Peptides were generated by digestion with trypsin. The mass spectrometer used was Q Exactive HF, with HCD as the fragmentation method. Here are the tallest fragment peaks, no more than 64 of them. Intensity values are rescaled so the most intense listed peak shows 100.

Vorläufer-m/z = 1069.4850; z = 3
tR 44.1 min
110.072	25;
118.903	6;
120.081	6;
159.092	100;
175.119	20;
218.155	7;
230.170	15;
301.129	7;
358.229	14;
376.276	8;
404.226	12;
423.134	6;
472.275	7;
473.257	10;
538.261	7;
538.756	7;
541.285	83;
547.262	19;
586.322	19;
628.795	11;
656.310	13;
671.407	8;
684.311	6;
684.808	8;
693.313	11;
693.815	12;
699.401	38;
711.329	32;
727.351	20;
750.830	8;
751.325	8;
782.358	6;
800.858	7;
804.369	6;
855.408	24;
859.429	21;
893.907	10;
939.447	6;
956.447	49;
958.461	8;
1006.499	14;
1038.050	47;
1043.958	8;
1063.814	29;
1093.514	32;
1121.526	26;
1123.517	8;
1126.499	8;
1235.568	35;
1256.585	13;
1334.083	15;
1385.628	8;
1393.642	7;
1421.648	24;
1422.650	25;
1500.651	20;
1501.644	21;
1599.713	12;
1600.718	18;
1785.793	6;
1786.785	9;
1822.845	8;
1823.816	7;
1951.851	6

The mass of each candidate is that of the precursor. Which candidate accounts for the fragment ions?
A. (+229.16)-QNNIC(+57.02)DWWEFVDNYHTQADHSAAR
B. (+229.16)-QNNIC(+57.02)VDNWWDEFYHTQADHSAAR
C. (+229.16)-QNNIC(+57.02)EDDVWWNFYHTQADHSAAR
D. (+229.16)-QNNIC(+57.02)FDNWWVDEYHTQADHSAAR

Candidate D.

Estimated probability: 99%
Peak identities:
- 159.092: imm. W
- 541.285: y5
- 956.447: y9
- 699.401: b4
- 1235.568: b8
- 1093.514: y10
- 1063.814: prec-NH3+++
- 1121.526: b7
- 110.072: imm. H
- 1422.650: b9 isotope
- 855.408: y8
- 1421.648: b9
- 1501.644: y13 isotope
- 859.429: b5
- 175.119: y1
- 1500.651: y13
- 727.351: y7
- 547.262: y10++
- 586.322: b3
- 1600.718: y14 isotope
- 230.170: cleaved tag
- 358.229: b1
- 1006.499: b6
- 1256.585: y11
- 656.310: y6
- 693.815: y12++ isotope
- 404.226: y4
- 1599.713: y14
- 628.795: y11++
- 693.313: y12++
- 1786.785: y15 isotope
- 1385.628: y12
- 684.808: y12-NH3++
- 671.407: a4
- 751.325: y13++ isotope
- 750.830: y13++
- 538.261: y10-H2O++
- 301.129: int NW
- 472.275: b2
- 1785.793: y15
- 423.134: int C(+57.02)FD
- 120.081: imm. F
- 684.311: y12-H2O++